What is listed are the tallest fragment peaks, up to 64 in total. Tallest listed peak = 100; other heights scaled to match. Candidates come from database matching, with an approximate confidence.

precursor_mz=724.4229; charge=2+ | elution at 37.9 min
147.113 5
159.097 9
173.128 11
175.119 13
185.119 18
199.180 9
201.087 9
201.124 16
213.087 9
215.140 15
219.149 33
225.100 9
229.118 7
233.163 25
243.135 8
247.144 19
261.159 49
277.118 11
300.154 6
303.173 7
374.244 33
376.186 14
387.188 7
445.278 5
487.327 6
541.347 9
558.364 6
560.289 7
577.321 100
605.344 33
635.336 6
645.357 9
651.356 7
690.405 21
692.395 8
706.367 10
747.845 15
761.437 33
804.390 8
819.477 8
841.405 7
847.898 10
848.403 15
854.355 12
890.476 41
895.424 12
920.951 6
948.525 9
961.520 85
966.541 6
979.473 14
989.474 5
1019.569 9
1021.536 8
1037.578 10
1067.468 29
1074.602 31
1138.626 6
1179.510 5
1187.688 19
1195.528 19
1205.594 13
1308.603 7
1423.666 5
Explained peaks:
175.119: y1+
577.321: y5+
690.405: y6+
761.437: y7+
890.476: y8+
961.520: y9+
1074.602: y10+
1187.688: y11+
261.159: b2+
374.244: b3+
487.327: b4+
558.364: b5+
560.289: y5-NH3+
233.163: a2+
201.087: int AE
Best candidate: FLLIAEALPPHAR
Reliability: almost certain, 99%
Molecular formula: C69H110N18O16; Error: -2.4 ppm; Backbone bonds with an ion: 8 of 12; Species: Arabidopsis thaliana; Stretches of unproven order: F1-L2, P9-A12
Likely interfering peptide: VFEVSLADLQGDEDNAYRK (3+), giving y1+ 147.113, b2+ 247.144, b3+ 376.186, y5+ 651.356, y7+ 895.424, y9+ 1067.468, y10+ 1195.528

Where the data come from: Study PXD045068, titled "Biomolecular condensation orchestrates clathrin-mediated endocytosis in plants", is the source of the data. Biological source: Arabidopsis thaliana. Protein digestion was performed with trypsin. For these measurements the instrument was Q Exactive.